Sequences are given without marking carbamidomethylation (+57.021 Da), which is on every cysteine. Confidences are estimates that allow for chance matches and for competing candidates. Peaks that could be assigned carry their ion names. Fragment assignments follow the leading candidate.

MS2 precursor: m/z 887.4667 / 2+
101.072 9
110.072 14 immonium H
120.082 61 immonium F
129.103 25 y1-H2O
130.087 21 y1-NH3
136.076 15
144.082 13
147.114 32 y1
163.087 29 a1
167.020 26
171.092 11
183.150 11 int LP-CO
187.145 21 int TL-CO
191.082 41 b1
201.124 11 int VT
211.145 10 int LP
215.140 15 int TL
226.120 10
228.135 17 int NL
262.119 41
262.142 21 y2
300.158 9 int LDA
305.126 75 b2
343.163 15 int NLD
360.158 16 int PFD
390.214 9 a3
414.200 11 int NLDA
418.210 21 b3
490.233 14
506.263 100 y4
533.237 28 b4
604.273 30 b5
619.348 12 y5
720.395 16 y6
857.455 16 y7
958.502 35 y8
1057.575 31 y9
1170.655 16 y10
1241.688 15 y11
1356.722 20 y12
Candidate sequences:
  (carb)-FNLDALVTHTLPFDK - very high, 99%
Precursor mass error: +5.1 ppm
Explained intensity: 85%
Protein: All-trans-retinol dehydrogenase [NAD(+)] ADH4 (ADH4, P08319)
Location: 346-360
Organism: Homo sapiens

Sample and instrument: Sample organism: Homo sapiens. Conditions of this sample: method: Q Exactive, LC-MS/MS. Proteins were digested with trypsin. Fragmentation | HCD.